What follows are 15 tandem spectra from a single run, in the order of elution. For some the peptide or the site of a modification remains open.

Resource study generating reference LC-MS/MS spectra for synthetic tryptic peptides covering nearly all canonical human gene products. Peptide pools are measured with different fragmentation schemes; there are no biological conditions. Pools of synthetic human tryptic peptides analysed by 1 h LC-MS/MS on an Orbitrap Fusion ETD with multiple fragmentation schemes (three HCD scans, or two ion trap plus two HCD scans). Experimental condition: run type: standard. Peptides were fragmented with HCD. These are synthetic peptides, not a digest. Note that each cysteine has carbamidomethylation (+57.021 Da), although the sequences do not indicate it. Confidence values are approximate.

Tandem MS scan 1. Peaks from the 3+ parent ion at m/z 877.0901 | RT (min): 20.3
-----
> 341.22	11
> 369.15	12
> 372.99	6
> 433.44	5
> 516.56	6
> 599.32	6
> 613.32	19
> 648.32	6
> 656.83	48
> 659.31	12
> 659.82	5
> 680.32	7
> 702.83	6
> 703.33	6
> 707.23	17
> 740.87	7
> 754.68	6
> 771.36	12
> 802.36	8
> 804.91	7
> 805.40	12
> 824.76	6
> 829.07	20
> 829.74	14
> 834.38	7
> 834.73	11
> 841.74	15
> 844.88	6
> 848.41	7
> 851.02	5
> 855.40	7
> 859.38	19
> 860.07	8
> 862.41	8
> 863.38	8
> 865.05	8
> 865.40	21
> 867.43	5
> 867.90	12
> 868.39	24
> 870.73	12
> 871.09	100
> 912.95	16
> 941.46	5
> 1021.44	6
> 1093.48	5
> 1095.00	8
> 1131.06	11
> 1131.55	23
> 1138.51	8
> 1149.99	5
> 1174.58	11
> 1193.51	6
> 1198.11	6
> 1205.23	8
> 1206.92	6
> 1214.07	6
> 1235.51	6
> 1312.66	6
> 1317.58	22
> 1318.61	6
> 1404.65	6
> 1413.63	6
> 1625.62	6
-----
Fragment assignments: 871.09 is prec-H2O+++; 656.83 is b12++; 1131.55 is y21++ iso1; 613.32 is b11++; 912.95 is b17++; 659.31 is y13++; 805.40 is y8+; 369.15 is b4+; 771.36 is y15++; 1174.58 is y22++; 1131.06 is y21++; 848.41 is b16++; 740.87 is b14++; 804.91 is b15++; 1404.65 is y14+; 703.33 is y14++ iso1; 648.32 is b12-NH3++; 702.83 is y14++; 1312.66 is b12+; 941.46 is b18++
Hits:
1) GSHSPQRPQLHSPAQSEGPSSLCGK - probable
Chemical formula: C108H173N37O38S | Monoisotopic mass: 2628.2463 Da | Matched intensity: 45% | Precursor neutral mass: 2628.248 Da

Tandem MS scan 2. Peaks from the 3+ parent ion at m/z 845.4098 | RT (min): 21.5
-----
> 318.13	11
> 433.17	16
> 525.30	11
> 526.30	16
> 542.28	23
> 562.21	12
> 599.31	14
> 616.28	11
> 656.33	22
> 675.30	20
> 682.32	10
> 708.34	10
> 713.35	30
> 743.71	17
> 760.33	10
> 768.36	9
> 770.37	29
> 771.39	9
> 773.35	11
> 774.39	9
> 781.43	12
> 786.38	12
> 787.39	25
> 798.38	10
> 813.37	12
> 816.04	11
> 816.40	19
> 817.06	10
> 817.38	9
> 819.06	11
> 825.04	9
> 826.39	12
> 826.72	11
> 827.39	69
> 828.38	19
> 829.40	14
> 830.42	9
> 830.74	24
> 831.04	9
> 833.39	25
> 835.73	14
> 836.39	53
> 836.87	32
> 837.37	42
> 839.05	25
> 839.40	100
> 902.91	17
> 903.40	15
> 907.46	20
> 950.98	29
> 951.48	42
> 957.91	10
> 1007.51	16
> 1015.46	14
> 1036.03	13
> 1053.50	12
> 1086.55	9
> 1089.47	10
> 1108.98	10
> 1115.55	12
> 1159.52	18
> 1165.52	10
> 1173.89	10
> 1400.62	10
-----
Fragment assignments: 839.40 is prec-H2O+++; 836.39 is b17-H2O++; 951.48 is y18++ iso1; 950.98 is y18++; 907.46 is y17++; 816.40 is y24+++; 743.71 is y22+++; 902.91 is b18++; 1007.51 is y19++; 1036.03 is y20++; 786.38 is y14++; 708.34 is y13++; 760.33 is b9-H2O+; 1086.55 is y21++
Hits:
1) SSMGTGLSGGKRPSQEEDTQSIGPK - probable
Chemical formula: C102H172N32O41S | Monoisotopic mass: 2533.2078 Da | Matched intensity: 31% | Precursor neutral mass: 2533.208 Da

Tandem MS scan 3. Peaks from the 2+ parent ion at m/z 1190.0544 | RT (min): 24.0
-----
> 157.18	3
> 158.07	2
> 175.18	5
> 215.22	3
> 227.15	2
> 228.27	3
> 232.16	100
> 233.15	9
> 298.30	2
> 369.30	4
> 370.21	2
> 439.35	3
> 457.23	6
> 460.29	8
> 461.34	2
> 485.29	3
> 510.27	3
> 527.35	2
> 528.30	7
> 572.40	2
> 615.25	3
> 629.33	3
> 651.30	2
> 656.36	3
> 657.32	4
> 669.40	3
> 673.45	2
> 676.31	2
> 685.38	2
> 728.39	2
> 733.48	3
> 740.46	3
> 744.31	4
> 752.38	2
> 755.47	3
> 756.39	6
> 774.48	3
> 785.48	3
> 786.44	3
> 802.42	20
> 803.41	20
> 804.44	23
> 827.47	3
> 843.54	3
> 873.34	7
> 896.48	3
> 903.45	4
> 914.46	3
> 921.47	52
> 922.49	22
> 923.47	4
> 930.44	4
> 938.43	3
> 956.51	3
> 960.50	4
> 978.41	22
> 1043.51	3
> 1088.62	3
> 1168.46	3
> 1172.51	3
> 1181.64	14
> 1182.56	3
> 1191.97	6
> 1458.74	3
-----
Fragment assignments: 485.29 is b5+
Hits:
1) RASGLSTEGATGPSADTSGSELDGR - uncertain
Precursor neutral mass: 2378.094 Da

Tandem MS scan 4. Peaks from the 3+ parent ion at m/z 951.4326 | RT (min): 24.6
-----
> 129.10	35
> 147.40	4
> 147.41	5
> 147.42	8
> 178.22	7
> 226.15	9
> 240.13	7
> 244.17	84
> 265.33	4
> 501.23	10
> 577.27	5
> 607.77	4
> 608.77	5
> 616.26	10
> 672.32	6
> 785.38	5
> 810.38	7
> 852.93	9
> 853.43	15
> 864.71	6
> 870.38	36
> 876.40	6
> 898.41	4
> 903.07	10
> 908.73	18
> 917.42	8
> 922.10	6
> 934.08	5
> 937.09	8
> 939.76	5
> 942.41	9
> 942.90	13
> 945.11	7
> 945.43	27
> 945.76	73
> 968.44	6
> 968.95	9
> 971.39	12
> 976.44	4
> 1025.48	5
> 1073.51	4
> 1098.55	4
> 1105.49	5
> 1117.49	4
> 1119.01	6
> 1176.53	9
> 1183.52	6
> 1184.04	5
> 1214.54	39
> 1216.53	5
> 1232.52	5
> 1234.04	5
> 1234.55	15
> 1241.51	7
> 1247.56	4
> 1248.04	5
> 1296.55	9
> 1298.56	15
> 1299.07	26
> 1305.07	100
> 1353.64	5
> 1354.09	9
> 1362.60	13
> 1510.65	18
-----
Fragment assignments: 1305.07 is b22++; 244.17 is y2+; 945.76 is prec-NH3+++; 1214.54 is y10+; 129.10 is y1-H2O+; 945.43 is prec-H2O+++; 1299.07 is y22++ iso1; 908.73 is y23+++; 1510.65 is b13+; 1234.55 is b11+; 1298.56 is y22++; 1362.60 is y23++; 616.26 is b5+; 501.23 is b4+; 968.95 is y16++ iso1; 1296.55 is b22-NH3++; 1176.53 is y20++; 226.15 is y2-H2O+; 1354.09 is y23-NH3++; 917.42 is b8+; 240.13 is b2-NH3+; 968.44 is y16++; 1119.01 is y19++; 1183.52 is b20++; 608.77 is b11-H2O++; 1216.53 is b11-H2O+; 1105.49 is b10+; 1234.04 is y21++; 1117.49 is y9+; 607.77 is y10++; 976.44 is b17++; 1247.56 is b21++
Hits:
1) KQEDDSTISTEFEKPSENYHQDPK - secure
Chemical formula: C121H182N32O48 | Monoisotopic mass: 2851.2784 Da | Matched intensity: 71% | Precursor neutral mass: 2851.276 Da

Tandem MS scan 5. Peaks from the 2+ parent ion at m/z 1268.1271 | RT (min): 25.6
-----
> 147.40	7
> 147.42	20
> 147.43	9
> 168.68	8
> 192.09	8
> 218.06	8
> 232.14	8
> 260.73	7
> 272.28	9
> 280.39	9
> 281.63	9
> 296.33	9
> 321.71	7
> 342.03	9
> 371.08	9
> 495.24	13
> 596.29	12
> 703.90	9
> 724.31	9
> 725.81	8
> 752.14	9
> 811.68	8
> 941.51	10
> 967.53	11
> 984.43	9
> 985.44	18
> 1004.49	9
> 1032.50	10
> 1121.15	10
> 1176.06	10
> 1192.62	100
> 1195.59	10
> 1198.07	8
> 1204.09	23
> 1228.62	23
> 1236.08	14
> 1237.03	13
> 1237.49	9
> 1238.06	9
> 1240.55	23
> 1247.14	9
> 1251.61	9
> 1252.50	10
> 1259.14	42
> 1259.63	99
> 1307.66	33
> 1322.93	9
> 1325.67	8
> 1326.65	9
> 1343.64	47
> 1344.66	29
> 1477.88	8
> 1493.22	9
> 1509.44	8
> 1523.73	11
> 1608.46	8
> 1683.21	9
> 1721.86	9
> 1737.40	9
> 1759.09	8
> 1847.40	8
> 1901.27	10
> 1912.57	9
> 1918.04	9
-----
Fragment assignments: 1192.62 is y11+; 1259.63 is prec-NH3++; 1343.64 is b14+; 1259.14 is prec-H2O++; 1307.66 is y12+; 1228.62 is b13+; 495.24 is y5+; 596.29 is y6+; 1523.73 is y14+; 941.51 is b10+; 1176.06 is y23++; 1032.50 is y20++
Hits:
1) LASSLGNLNAATDDPENKKTSSSSK - probable
Chemical formula: C103H175N31O43 | Monoisotopic mass: 2534.2460 Da | Matched intensity: 43% | Precursor neutral mass: 2534.240 Da

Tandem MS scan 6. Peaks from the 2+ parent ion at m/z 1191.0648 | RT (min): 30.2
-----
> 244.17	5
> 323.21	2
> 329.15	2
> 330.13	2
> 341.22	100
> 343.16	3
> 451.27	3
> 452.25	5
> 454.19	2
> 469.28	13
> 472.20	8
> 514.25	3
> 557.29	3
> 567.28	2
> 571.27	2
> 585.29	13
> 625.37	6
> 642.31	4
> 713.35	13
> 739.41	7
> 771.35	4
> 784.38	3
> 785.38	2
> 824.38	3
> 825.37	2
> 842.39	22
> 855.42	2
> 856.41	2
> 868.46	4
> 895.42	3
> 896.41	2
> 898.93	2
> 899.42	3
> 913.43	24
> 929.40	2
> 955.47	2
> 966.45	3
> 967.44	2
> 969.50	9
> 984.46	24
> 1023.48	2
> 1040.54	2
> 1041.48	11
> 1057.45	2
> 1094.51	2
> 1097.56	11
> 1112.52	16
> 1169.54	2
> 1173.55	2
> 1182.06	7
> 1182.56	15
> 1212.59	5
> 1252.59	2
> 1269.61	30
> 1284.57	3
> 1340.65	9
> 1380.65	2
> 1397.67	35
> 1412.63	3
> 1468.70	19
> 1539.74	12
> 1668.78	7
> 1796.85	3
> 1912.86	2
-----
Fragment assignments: 341.22 is y3+; 1397.67 is y15+; 1269.61 is y13+; 913.43 is b9+; 984.46 is b10+; 842.39 is b8+; 1468.70 is y16+; 1112.52 is b12+; 1182.56 is prec-NH3++; 713.35 is b7+; 585.29 is b6+; 469.28 is y4+; 1539.74 is y17+; 1041.48 is b11+; 1097.56 is y11+; 1340.65 is y14+; 969.50 is y9+; 472.20 is b5+; 1668.78 is y18+; 1182.06 is prec-H2O++; 739.41 is y7+; 625.37 is y6+; 1212.59 is y12+; 244.17 is y2+; 452.25 is y4-NH3+; 557.29 is a6+; 451.27 is y4-H2O+; 1796.85 is y19+; 895.42 is b9-H2O+; 1284.57 is b14+; 966.45 is b10-H2O+; 1412.63 is b16+; 343.16 is b4+; 824.38 is b8-H2O+; 899.42 is y19++ iso1; 1040.54 is y10+; 1169.54 is b13+; 967.44 is b10-NH3+; 454.19 is b5-H2O+; 896.41 is b9-NH3+; 825.37 is b8-NH3+; 323.21 is y3-H2O+; 330.13 is internal AEE; 1094.51 is b12-H2O+; 955.47 is y20++; 567.28 is b6-H2O+; 1380.65 is y15-NH3+; 898.93 is y19++; 329.15 is internal QEA; 1912.86 is b21+; 1023.48 is b11-H2O+; 1252.59 is y13-NH3+
Hits:
1) AAAEELQEAAGAGDGATENGVQPPK - secure
Chemical formula: C98H157N29O40 | Monoisotopic mass: 2380.1143 Da | Matched intensity: 94% | Precursor neutral mass: 2380.115 Da

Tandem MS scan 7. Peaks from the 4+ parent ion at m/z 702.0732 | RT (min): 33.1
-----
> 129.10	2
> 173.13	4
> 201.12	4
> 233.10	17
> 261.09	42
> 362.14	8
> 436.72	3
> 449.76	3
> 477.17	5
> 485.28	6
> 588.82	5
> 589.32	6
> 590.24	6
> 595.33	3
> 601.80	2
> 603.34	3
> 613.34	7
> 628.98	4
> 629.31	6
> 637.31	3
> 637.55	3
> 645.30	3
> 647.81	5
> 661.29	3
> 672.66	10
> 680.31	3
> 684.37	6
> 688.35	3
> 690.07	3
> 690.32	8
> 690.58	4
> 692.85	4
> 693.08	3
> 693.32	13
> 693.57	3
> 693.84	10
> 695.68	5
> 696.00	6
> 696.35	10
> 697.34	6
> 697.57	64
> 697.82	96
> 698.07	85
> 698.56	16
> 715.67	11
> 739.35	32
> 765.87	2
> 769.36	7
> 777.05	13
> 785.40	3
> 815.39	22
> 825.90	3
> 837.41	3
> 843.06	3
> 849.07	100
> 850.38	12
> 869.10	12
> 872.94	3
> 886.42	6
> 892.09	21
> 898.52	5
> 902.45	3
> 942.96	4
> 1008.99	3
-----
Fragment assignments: 849.07 is y23+++; 697.82 is prec-NH3++++; 698.07 is prec-NH3++++ iso1; 697.57 is prec-H2O++++; 261.09 is b2+; 739.35 is y20+++; 815.39 is y22+++; 892.09 is y24+++; 233.10 is a2+; 693.32 is y12-NH3++; 777.05 is y21+++; 715.67 is y19+++; 672.66 is y18+++; 362.14 is b3+; 629.31 is y17+++ iso1; 590.24 is b5+; 477.17 is b4+; 628.98 is y17+++; 173.13 is internal LS-CO; 201.12 is internal LS; 942.96 is y17++; 688.35 is y5+; 661.29 is b6+; 436.72 is y7++; 785.40 is y6+; 129.10 is y1-H2O+; 765.87 is y14++
Hits:
1) METDLAEMPEKGALSSQDSPHFQEK - secure
Chemical formula: C118H185N31O44S2 | Monoisotopic mass: 2804.2633 Da | Matched intensity: 75% | Precursor neutral mass: 2804.264 Da

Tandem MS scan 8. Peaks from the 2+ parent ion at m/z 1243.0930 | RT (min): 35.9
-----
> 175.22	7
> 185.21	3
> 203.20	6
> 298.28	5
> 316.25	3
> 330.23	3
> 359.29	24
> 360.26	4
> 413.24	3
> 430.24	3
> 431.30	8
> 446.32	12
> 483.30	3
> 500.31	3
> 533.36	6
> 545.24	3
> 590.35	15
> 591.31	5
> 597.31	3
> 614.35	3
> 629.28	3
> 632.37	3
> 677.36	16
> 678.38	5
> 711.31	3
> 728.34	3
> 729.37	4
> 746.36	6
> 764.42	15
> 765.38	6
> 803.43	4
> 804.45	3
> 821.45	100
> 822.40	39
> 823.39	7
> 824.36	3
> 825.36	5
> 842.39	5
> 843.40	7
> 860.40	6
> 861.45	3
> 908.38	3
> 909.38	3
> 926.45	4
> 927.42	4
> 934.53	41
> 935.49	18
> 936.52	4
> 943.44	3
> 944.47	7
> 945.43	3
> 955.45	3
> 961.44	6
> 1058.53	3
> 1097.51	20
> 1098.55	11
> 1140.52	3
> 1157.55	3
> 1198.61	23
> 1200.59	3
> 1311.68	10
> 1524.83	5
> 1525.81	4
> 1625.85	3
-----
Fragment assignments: 1097.51 is y11+; 1311.68 is y13+
Hits:
1) TTLDSNNNTGGVITYIGSSGSSPSR - uncertain
Precursor neutral mass: 2484.171 Da

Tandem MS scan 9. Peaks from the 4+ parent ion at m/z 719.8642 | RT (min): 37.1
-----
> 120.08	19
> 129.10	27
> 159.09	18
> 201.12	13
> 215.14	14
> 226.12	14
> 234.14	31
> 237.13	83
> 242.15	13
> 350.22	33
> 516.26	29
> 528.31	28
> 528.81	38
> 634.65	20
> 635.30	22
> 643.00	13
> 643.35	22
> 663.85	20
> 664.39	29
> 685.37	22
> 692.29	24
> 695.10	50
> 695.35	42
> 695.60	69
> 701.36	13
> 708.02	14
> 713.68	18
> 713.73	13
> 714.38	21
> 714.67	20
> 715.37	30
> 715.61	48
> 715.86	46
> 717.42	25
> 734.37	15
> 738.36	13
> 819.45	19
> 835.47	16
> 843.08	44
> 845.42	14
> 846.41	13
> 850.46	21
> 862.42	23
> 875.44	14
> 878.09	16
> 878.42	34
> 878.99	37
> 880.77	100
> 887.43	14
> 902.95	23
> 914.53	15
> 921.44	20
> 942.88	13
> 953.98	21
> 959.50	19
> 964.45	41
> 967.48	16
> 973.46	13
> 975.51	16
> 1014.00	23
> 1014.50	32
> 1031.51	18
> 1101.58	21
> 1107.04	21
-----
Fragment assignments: 880.77 is y23+++; 237.13 is b2+; 695.60 is y24++++ iso2; 695.10 is y24++++; 715.61 is prec-NH3++++; 715.86 is prec-NH3++++ iso1; 843.08 is y22+++; 695.35 is y24++++ iso1; 350.22 is b3+; 1014.50 is y17++ iso1; 234.14 is y2+; 715.37 is prec-H2O++++; 664.39 is b7+; 129.10 is y1-H2O+; 1014.00 is y17++; 862.42 is y8+; 635.30 is y6+; 1107.04 is y18++; 850.46 is b8+; 634.65 is b16+++; 159.09 is W immonium; 975.51 is y9+; 734.37 is y7+; 887.43 is b15++; 242.15 is internal QL; 738.36 is y18+++; 201.12 is internal VT
Hits:
1) VHLGSGIWVDEEKWHQLQVTQGDSK - probable
Chemical formula: C128H194N36O40 | Monoisotopic mass: 2875.4253 Da | Matched intensity: 54% | Precursor neutral mass: 2875.428 Da

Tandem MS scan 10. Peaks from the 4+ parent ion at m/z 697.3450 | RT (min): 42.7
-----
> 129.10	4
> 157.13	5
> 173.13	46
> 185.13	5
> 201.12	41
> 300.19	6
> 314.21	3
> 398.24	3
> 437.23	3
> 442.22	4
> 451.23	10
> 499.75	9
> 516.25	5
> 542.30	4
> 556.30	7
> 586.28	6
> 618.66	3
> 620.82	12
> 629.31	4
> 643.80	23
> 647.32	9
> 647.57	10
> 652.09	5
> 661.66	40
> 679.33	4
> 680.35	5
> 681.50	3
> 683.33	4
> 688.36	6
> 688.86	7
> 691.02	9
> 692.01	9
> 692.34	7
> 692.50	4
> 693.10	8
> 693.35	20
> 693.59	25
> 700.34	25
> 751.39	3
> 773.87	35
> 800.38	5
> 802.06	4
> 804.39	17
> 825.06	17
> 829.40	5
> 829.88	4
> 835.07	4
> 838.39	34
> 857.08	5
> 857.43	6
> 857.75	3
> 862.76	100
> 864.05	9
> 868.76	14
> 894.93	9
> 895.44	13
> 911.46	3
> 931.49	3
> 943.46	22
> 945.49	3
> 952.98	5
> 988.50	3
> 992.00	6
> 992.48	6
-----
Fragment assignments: 862.76 is y22+++; 173.13 is a2+; 201.12 is b2+; 661.66 is y17+++; 773.87 is y13++; 838.39 is y14++; 700.34 is y12++; 643.80 is y11++; 943.46 is y16++; 825.06 is y21+++; 804.39 is b7+; 620.82 is b11++; 451.23 is b8++; 647.57 is y22++++ iso1; 499.75 is b9++; 894.93 is y15++; 647.32 is y22++++; 556.30 is b10++; 586.28 is y10++; 992.00 is y17++; 800.38 is b21+++; 516.25 is y13+++; 442.22 is b8-H2O++; 129.10 is y1-H2O+; 629.31 is y16+++; 829.88 is y14-NH3++; 314.21 is b3+
Hits:
1) TVIDKCSPPLEFLDDSDSHLEIQK - probable
Chemical formula: C121H192N30O43S | Monoisotopic mass: 2785.3480 Da | Matched intensity: 68% | Precursor neutral mass: 2785.351 Da

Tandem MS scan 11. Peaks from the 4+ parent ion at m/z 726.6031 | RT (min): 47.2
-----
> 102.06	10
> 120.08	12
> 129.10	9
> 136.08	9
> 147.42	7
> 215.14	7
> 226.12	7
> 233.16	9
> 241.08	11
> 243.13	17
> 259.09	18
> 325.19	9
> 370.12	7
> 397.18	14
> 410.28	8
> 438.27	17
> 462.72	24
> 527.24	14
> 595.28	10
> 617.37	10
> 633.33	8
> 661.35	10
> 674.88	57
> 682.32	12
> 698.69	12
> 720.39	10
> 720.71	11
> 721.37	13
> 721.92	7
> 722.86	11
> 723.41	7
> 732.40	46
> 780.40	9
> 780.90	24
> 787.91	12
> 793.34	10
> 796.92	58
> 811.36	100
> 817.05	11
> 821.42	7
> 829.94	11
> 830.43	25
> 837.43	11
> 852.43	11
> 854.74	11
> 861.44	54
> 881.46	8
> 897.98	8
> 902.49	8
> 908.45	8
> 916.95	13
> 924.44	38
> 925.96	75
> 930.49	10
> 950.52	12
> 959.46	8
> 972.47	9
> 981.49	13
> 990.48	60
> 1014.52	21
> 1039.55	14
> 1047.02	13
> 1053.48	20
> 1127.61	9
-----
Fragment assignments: 811.36 is b7+; 925.96 is y16++; 990.48 is y17++; 796.92 is y14++; 674.88 is y12++; 861.44 is y15++; 732.40 is y13++; 924.44 is b8+; 462.72 is b8++; 1053.48 is b9+; 259.09 is internal EE; 243.13 is internal EL; 527.24 is b9++; 397.18 is b7-H2O++; 1039.55 is y9+; 1047.02 is y18++; 916.95 is y16-H2O++; 981.49 is y17-H2O++; 682.32 is b6+; 787.91 is y14-H2O++; 852.43 is y15-H2O++; 241.08 is internal EE-H2O; 595.28 is b5+; 102.06 is E immonium; 793.34 is b7-H2O+; 902.49 is y8+; 215.14 is internal EL-CO
Hits:
1) HELNTSEIEEEEDPLVHLSEDVIAR - probable
Chemical formula: C123H195N33O48 | Monoisotopic mass: 2902.3832 Da | Matched intensity: 65% | Precursor neutral mass: 2902.383 Da

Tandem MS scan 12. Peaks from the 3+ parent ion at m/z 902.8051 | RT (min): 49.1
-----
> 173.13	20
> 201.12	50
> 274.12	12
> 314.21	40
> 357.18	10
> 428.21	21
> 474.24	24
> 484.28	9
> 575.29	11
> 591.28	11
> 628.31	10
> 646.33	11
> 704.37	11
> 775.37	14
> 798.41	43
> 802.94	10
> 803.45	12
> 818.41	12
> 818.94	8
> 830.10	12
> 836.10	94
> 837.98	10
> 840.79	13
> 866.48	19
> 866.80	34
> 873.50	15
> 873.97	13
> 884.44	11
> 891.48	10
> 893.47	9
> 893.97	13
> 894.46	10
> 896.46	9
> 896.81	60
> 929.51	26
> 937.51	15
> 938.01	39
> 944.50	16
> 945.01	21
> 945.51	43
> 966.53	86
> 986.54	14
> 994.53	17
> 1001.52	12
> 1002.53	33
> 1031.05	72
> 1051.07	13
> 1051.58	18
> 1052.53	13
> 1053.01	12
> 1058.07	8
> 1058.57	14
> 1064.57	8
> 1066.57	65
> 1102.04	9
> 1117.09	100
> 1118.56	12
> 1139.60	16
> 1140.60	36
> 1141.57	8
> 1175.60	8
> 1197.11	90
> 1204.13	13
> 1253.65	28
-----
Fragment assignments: 1117.09 is y21++; 836.10 is y23+++; 1197.11 is y22++; 966.53 is y18++; 1031.05 is y19++; 1066.57 is y20++; 896.81 is prec-H2O+++; 201.12 is b2+; 798.41 is y22+++; 314.21 is b3+; 938.01 is y17++; 1253.65 is y23++; 929.51 is y17-NH3++; 474.24 is b4+; 173.13 is a2+; 873.50 is y16++; 1058.57 is y20-NH3++ iso1; 775.37 is b7+; 274.12 is internal LC; 646.33 is b6+; 575.29 is b5+; 628.31 is b6-H2O+; 837.98 is y15++; 1175.60 is b22++; 1058.07 is y20-NH3++
Hits:
1) SLLCTAEGEAAAFLVSNHRPPQPLK - probable
Chemical formula: C119H192N34O36S | Monoisotopic mass: 2705.3959 Da | Matched intensity: 62% | Precursor neutral mass: 2705.393 Da

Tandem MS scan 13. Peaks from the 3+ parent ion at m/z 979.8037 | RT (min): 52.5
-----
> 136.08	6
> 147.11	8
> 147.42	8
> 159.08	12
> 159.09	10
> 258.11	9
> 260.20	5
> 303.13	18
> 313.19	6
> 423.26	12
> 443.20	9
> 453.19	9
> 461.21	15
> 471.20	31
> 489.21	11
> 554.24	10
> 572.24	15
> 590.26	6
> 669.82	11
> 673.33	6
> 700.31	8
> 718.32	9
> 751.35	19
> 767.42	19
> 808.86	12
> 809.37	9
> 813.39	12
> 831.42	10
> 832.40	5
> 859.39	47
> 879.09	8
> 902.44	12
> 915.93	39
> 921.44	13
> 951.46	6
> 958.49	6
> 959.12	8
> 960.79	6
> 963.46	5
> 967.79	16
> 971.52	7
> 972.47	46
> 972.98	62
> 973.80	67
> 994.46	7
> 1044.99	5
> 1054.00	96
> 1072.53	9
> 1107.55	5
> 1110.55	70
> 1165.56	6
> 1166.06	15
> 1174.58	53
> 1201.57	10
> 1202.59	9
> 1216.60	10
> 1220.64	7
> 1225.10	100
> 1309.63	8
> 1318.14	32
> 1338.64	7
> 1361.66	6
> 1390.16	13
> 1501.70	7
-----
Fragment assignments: 1225.10 is y20++; 1054.00 is y17++; 1110.55 is y18++; 973.80 is prec-H2O+++; 972.98 is y16++ iso1; 1174.58 is y19++; 859.39 is y14++; 972.47 is y16++; 915.93 is y15++; 1318.14 is y21++; 471.20 is b5-H2O+; 751.35 is y12++; 303.13 is b4+; 572.24 is b6-H2O+; 1166.06 is y19-NH3++; 461.21 is a5+; 1390.16 is y23++; 808.86 is y13++; 423.26 is y3+; 813.39 is b8-H2O+; 159.08 is b2+; 489.21 is b5+; 669.82 is y11++; 159.09 is W immonium; 1216.60 is y20-NH3++; 1201.57 is y10+; 1072.53 is y9+; 718.32 is b7+; 700.31 is b7-H2O+; 1309.63 is y21-NH3++; 147.11 is y1+; 994.46 is b9+; 1338.64 is y11+; 1220.64 is b11+; 1501.70 is y12+; 136.08 is Y immonium; 1165.56 is y19-H2O++; 1361.66 is y22++; 958.49 is y8+; 590.26 is b6+; 960.79 is y24+++; 1107.55 is b10+; 963.46 is y16-H2O++; 1044.99 is y17-H2O++; 260.20 is y2+
Hits:
1) GTGSWTQLYLITDYHENGSLYDYLK - secure
Chemical formula: C135H193N31O43 | Monoisotopic mass: 2936.3869 Da | Matched intensity: 84% | Precursor neutral mass: 2936.389 Da

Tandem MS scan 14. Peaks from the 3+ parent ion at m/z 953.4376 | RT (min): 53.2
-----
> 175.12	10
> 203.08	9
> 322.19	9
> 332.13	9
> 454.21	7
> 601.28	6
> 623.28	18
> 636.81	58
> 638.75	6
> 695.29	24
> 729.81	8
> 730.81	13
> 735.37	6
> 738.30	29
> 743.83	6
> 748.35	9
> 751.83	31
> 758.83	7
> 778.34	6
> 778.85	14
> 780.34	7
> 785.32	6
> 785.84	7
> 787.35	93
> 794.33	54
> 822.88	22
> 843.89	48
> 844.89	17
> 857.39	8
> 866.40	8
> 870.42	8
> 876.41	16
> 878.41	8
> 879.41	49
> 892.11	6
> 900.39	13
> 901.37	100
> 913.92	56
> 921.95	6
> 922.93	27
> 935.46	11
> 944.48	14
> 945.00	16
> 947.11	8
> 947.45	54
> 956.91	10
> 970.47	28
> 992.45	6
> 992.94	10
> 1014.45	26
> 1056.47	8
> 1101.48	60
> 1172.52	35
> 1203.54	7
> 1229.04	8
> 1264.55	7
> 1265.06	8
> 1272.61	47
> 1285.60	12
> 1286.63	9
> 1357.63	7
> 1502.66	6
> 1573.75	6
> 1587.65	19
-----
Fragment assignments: 901.37 is y7+; 787.35 is b14++; 1101.48 is y9+; 913.92 is b17-H2O++; 879.41 is b16++; 843.89 is b15++; 1172.52 is y10+; 751.83 is b13++; 738.30 is y6+; 970.47 is b18-H2O++; 922.93 is b17++; 1014.45 is y8+; 695.29 is b12++; 623.28 is y5+; 1285.60 is y11+; 175.12 is y1+; 322.19 is y2+; 638.75 is b11++; 778.34 is b14-H2O++; 735.37 is y13++; 1502.66 is b13+
Hits:
1) SSEDREAQEDELLALASIYDGDEFR - secure
Chemical formula: C120H184N32O49 | Monoisotopic mass: 2857.2890 Da | Matched intensity: 54% | Precursor neutral mass: 2857.291 Da

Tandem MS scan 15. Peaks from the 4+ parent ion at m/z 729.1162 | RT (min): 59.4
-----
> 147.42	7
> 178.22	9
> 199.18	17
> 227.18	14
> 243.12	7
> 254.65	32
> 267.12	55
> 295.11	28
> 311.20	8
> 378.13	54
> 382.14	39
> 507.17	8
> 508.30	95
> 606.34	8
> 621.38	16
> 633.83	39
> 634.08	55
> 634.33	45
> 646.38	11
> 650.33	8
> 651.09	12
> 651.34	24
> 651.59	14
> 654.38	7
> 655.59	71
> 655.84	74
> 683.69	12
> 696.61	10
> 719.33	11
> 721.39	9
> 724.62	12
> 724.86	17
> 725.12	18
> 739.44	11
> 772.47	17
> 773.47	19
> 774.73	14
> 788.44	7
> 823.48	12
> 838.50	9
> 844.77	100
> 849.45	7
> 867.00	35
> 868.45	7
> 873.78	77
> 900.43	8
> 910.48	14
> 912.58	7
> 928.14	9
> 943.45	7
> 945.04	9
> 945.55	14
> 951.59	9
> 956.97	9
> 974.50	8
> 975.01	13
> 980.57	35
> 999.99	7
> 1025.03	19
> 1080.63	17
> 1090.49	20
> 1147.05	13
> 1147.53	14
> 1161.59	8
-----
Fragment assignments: 844.77 is y21+++; 508.30 is y4+; 873.78 is y22+++; 655.84 is y22++++ iso1; 655.59 is y22++++; 267.12 is a2+; 634.08 is y21++++ iso1; 634.33 is y21++++ iso2; 633.83 is y21++++; 382.14 is b3+; 254.65 is y4++; 295.11 is b2+; 1090.49 is b18++; 1025.03 is y17++; 725.12 is prec-NH3++++ iso1; 724.86 is prec-NH3++++; 199.18 is internal LL-CO; 621.38 is y5+; 227.18 is internal LL; 910.48 is y15++; 774.73 is y19+++; 1147.05 is b19++; 975.01 is y16++ iso1; 724.62 is prec-H2O++++; 683.69 is y17+++; 646.38 is y11++; 721.39 is y18+++; 928.14 is y23+++; 311.20 is y5++; 974.50 is y16++; 1161.59 is y19++; 788.44 is y13++
Hits:
1) MYSPLCLTQDEFHPFIEALLPHVR - secure
Chemical formula: C134H201N33O36S2 | Monoisotopic mass: 2912.4353 Da | Matched intensity: 69% | Precursor neutral mass: 2912.436 Da